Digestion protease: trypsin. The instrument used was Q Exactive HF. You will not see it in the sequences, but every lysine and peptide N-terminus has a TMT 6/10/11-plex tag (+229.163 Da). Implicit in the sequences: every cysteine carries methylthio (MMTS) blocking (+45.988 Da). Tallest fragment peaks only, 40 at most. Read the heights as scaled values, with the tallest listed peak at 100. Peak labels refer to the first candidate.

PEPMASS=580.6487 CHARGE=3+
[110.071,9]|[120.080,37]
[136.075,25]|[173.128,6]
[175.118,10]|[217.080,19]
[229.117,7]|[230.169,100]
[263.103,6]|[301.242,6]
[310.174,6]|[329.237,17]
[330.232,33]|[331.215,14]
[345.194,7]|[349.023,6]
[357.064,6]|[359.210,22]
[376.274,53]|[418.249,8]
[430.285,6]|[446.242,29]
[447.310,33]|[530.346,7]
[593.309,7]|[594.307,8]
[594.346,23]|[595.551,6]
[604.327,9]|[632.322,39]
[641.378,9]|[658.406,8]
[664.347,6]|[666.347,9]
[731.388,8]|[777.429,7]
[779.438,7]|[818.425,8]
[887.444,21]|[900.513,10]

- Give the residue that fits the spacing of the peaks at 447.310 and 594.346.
  The peaks are 147.036 apart, matching methionine (M) with oxidation with residue mass 147.035.

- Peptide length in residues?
  Its length is 11 residues.

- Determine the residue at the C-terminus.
  Lysine [K].

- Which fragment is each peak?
  230.169 intact tag, 331.215 a1, 359.210 b1, 376.274 y1, 418.249 y5++, 430.285 y2-NH3, 446.242 b2, 447.310 y2, 530.346 y3-CH4SO, 594.346 y3, 604.327 a3, 632.322 b3, 658.406 y4-CH4SO, 731.388 b4, 818.425 b5, 887.444 b6-H2O

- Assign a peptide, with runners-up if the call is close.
  ESWVSSLQM(+15.99)AK, probability 99%